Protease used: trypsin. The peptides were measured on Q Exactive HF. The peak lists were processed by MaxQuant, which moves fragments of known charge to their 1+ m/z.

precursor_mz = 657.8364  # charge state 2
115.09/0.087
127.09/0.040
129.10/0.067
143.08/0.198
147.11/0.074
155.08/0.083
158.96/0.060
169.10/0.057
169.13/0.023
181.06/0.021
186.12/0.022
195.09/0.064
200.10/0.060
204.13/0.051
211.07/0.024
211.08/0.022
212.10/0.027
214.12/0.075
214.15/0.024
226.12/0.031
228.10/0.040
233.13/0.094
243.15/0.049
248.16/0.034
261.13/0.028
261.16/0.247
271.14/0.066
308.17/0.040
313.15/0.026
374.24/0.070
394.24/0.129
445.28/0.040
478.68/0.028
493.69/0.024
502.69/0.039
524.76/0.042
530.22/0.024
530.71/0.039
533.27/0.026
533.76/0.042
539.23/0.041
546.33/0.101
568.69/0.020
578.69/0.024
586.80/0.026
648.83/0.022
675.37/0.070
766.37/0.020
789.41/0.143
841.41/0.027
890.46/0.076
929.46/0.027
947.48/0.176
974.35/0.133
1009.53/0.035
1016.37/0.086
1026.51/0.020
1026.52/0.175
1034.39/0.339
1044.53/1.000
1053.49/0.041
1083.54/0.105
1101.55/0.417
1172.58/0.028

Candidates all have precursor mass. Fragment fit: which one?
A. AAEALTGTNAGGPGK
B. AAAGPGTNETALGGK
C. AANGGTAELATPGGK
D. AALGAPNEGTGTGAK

AAAGPGTNETALGGK, option B. Series b and y, matched ions: 5 for A, 17 for B, 6 for C and 4 for D.

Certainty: confident, 99%
Ion assignments: y11 (1044.53) | y12 (1101.55) | y3 (261.16) | b2 (143.08) | y10 (947.48) | y11-H2O (1026.52) | y8 (789.41) | y12-H2O (1083.54) | y6 (546.33) | a2 (115.09) | int(GP) (155.08) | y9 (890.46) | b3 (214.12) | y1 (147.11) | y7 (675.37) | y4 (374.24) | y1-H2O (129.10) | b4 (271.14) | int(AAG) (200.10) | y2 (204.13) | y3-H2O (243.15) | int(GP-CO) (127.09) | y5 (445.28) | int(AGP) (226.12) | y13 (1172.58) | int(GPG) (212.10) | y10-H2O (929.46) | int(GPGT) (313.15) | y13++ (586.80) | a3 (186.12) | prec-H2O++ (648.83)